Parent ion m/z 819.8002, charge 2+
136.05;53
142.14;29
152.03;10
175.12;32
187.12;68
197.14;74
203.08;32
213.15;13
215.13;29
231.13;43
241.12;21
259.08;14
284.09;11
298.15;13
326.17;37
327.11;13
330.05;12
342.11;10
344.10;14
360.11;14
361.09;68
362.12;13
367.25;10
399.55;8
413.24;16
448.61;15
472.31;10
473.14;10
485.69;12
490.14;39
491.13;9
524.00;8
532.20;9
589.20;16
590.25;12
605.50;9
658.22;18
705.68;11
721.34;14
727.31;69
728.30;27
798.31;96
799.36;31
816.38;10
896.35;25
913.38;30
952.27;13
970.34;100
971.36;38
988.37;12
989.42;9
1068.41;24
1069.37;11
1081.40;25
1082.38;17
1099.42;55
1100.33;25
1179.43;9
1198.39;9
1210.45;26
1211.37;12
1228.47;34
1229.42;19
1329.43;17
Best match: ITEEGDAS(+79.97)S(+79.97)VEGER
Match probability: 0.95
Runners-up: none close
Monoisotopic mass: 1637.5859 Da
Error: -0.0 ppm
Explained intensity: 32%
Bonds covered: 7 of 13
Protein match: RAD51-associated protein 1 (Rad51ap1, Q8C551)
Species: Mus musculus
Stretches of unproven order: I1-T2, G5-S9, G12-E13
Labelled peaks: y1 (175.12) | y3 (361.09) | y4 (490.14) | y5 (589.20) | b2 (215.13) | b3 (344.10) | b4 (473.14) | y6-H3PO4 (658.22) | y7-H3PO4++ (413.24) | y8-H3PO4 (896.35) | y10-H3PO4 (1068.41) | b2-H2O (197.14) | b3-H2O (326.17) | b9-H3PO4 (952.27) | a2 (187.12) | y3 isotope (362.12) | y4 isotope (491.13) | y10-H3PO4 isotope (1069.37)

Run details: The analysed material came from Mus musculus. The sample: material: endothelial cells; extract: phosphopeptide enrichment, TiO2. Measurements were performed with Orbitrap Fusion Lumos as the instrument. Fragment tolerance: 0.5 m/z.